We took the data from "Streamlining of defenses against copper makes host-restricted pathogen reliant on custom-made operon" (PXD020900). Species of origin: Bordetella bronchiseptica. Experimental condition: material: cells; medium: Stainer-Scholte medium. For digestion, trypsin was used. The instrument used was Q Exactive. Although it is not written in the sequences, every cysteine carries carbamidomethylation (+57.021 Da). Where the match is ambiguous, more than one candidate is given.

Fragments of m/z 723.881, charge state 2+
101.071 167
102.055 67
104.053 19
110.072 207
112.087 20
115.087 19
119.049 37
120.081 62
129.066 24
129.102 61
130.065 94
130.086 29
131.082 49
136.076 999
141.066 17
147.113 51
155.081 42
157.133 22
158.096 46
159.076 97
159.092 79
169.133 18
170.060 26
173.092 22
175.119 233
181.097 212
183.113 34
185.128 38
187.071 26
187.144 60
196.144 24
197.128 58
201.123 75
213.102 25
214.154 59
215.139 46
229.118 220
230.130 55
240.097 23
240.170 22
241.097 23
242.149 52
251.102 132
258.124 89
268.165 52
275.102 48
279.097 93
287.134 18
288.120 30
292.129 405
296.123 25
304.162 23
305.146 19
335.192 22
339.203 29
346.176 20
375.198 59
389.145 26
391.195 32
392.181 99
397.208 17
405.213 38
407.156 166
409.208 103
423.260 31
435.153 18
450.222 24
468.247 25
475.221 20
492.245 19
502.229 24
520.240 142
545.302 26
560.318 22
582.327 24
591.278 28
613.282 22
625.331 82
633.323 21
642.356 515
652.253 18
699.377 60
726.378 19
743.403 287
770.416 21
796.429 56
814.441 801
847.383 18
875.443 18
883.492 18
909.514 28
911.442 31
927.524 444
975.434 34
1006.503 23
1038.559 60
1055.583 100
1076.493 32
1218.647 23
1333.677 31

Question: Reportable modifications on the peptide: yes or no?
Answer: Negative.

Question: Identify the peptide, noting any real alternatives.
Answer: IDYQIATPGIAER
Assignment confidence: 99%

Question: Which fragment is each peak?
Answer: 101.07 imm. Q, 102.06 imm. E, 112.09 imm. R-17, 136.08 imm. Y, 155.08 int. PG, 157.13 int. IA-28, 173.09 int. AT, 175.12 y1, 185.13 int. IA, 201.12 a2, 214.15 int. QI-28, 229.12 b2, 242.15 int. QI, 251.10 int. DY-28, 268.17 int. PGI, 279.10 int. DY, 287.13 y2-17, 292.13 int. YQ, 304.16 y2, 339.20 int. PGIA, 375.20 y3, 392.18 b3, 405.21 int. YQI, 407.16 int. DYQ, 468.25 int. PGIAE, 492.25 a4, 502.23 b4-18, 520.24 b4, 545.30 y5, 625.33 y6-17, 633.32 b5, 642.36 y6, 726.38 y7-17, 743.40 y7, 796.43 y8-18, 814.44 y8, 909.51 y9-18, 927.52 y9, 1038.56 y10-17, 1055.58 y10, 1218.65 y11, 1333.68 y12
Further peaks fit a co-eluting peptide: TGEQFERPVTIGYMHYLK [z=3] - 147.11 y1, 159.08 b2, 288.12 b3, 423.26 y3, 560.32 y4, 911.44 y7